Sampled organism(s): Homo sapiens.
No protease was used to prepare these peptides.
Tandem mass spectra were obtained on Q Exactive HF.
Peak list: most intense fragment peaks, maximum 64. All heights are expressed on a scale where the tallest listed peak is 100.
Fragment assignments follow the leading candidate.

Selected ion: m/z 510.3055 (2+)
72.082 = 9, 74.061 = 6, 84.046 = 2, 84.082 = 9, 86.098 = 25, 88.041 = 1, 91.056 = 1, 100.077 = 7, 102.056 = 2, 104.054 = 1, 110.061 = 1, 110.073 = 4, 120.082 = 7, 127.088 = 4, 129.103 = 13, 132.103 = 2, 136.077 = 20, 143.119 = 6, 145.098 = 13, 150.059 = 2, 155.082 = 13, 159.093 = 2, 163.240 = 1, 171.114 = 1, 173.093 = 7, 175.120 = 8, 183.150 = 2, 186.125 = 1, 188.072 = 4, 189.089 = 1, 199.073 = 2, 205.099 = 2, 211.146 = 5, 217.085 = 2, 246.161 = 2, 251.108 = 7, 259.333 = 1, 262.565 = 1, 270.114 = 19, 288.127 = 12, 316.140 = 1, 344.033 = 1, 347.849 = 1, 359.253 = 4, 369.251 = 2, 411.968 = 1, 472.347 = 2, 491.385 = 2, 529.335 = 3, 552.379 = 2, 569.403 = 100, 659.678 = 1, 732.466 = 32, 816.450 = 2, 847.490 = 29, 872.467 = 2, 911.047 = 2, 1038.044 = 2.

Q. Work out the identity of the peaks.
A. [(175.120, "y1"), (246.161, "y2"), (359.253, "y3"), (732.466, "y6"), (847.490, "y7"), (173.093, "b2"), (288.127, "b3"), (155.082, "b2-18"), (270.114, "b3-18"), (145.098, "a2"), (189.089, "internal TD-28"), (199.073, "internal TD-18"), (217.085, "internal TD"), (74.061, "imm. T"), (86.098, "imm. L/I"), (88.041, "imm. D"), (120.082, "imm. F")]

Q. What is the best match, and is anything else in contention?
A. ATDFLLLAR (confidence 98%)